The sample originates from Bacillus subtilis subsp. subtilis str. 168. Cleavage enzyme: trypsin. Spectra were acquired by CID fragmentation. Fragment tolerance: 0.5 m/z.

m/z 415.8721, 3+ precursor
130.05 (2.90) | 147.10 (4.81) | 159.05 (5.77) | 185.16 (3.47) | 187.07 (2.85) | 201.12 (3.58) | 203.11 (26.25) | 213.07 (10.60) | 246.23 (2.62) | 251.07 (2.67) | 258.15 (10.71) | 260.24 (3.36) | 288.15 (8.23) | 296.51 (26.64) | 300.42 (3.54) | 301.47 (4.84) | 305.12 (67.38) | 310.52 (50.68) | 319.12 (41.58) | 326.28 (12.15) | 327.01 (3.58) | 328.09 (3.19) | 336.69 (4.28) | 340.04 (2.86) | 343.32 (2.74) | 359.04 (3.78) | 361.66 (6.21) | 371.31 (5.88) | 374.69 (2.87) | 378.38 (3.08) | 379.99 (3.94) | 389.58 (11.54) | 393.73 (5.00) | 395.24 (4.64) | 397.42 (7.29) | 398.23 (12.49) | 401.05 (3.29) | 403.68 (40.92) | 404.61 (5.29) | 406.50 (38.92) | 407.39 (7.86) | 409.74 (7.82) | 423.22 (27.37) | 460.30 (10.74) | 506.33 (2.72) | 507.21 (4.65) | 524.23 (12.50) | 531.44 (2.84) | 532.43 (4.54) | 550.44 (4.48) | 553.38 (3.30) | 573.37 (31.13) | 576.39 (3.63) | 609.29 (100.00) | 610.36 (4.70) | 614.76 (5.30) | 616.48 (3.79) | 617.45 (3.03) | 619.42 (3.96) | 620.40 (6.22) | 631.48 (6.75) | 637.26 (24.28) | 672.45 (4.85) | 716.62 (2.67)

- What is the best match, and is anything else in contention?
  QHGSNIWFEK, 98%

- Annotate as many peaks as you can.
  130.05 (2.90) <none> | 147.10 (4.81) <y1> | 159.05 (5.77) <Imm-W> | 185.16 (3.47) <none> | 187.07 (2.85) <none> | 201.12 (3.58) <none> | 203.11 (26.25) <none> | 213.07 (10.60) <none> | 246.23 (2.62) <none> | 251.07 (2.67) <none> | 258.15 (10.71) <y2-H2O> | 260.24 (3.36) <none> | 288.15 (8.23) <none> | 296.51 (26.64) <none> | 300.42 (3.54) <none> | 301.47 (4.84) <none> | 305.12 (67.38) <b3-H2O or y4++> | 310.52 (50.68) <none> | 319.12 (41.58) <b6++> | 326.28 (12.15) <none> | 327.01 (3.58) <none> | 328.09 (3.19) <none> | 336.69 (4.28) <none> | 340.04 (2.86) <none> | 343.32 (2.74) <none> | 359.04 (3.78) <none> | 361.66 (6.21) <y5++> | 371.31 (5.88) <none> | 374.69 (2.87) <none> | 378.38 (3.08) <none> | 379.99 (3.94) <none> | 389.58 (11.54) <none> | 393.73 (5.00) <none> | 395.24 (4.64) <none> | 397.42 (7.29) <none> | 398.23 (12.49) <none> | 401.05 (3.29) <none> | 403.68 (40.92) <b7-H2O++ or b7-NH3++> | 404.61 (5.29) <none> | 406.50 (38.92) <none> | 407.39 (7.86) <none> | 409.74 (7.82) <none> | 423.22 (27.37) <y3> | 460.30 (10.74) <none> | 506.33 (2.72) <none> | 507.21 (4.65) <none> | 524.23 (12.50) <b5> | 531.44 (2.84) <none> | 532.43 (4.54) <none> | 550.44 (4.48) <none> | 553.38 (3.30) <none> | 573.37 (31.13) <none> | 576.39 (3.63) <none> | 609.29 (100.00) <y4> | 610.36 (4.70) <y4 13C> | 614.76 (5.30) <none> | 616.48 (3.79) <none> | 617.45 (3.03) <none> | 619.42 (3.96) <none> | 620.40 (6.22) <none> | 631.48 (6.75) <none> | 637.26 (24.28) <b6> | 672.45 (4.85) <none> | 716.62 (2.67) <none>